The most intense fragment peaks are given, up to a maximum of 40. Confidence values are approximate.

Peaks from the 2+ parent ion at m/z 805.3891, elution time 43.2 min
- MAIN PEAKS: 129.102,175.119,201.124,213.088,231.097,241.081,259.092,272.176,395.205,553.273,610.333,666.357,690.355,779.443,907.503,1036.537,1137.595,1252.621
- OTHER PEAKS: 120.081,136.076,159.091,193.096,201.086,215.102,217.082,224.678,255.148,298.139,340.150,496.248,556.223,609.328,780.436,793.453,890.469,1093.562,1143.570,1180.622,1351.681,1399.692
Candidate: EEVDTEQLLGTGYR (firm)
PTMs: none
Theoretical neutral mass: 1608.7631 Da
Precursor error: +0.3 ppm
Bonds covered: 11 of 13
From protein: UvrABC system protein B (uvrB, A0ABY6I3G2)
Residues: 610-623
Species: Streptomyces peucetius
Order not shown by the fragments: G12-Y13
What each peak is: 136.076 = Imm-Y | 175.119 = y1 | 215.102 = internal VD | 217.082 = internal DT | 231.097 = a2 | 241.081 = b2-H2O | 259.092 = b2 | 340.150 = b3-H2O | 395.205 = y3 | 496.248 = y4 | 553.273 = y5 | 556.223 = b5-H2O | 666.357 = y6 | 779.443 = y7 | 890.469 = y8-NH3 | 907.503 = y8 | 1036.537 = y9 | 1137.595 = y10 | 1252.621 = y11 | 1351.681 = y12

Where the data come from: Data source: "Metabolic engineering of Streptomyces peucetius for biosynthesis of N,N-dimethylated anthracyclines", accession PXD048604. The sample was prepared from Streptomyces peucetius subsp. caesius. The digestion used trypsin. These are HCD spectra acquired on Q Exactive HF.